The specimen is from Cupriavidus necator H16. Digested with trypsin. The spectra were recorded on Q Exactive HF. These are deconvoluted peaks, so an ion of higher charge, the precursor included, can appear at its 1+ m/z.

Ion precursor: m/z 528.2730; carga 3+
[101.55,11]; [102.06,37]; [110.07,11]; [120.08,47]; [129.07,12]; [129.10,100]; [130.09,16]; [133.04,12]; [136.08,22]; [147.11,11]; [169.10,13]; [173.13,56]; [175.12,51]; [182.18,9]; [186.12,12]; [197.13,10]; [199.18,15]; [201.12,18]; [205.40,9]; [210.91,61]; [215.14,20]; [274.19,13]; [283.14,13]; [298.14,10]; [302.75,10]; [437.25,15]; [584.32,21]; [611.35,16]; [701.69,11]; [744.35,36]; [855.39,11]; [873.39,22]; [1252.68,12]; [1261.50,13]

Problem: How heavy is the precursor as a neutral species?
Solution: 1581.797 Da, calculated as (m/z − 1.00728) × 3.

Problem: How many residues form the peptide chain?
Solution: It has 13 residues.

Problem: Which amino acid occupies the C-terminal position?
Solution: It is arginine (R).

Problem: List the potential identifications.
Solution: SIKPANVEC[+57.0215]FYVR
Est. probability: 99%

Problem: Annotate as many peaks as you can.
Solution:
  102.06 immonium E
  120.08 immonium F
  133.04 immonium C(cam)
  136.08 immonium Y
  169.10 PA internal
  173.13 a2+
  175.12 y1+
  201.12 b2+
  274.19 y2+
  283.14 PAN internal
  437.25 y3+
  584.32 y4+
  611.35 b6+
  744.35 y5+
  855.39 y6-H2O+
  873.39 y6+

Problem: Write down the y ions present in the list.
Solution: y1, y2, y3, y4, y5 and y6.

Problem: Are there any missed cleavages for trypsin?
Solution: There are none.

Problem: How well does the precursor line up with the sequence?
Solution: The calculated value is m/z 528.2731, and the resulting error is -0.1 ppm.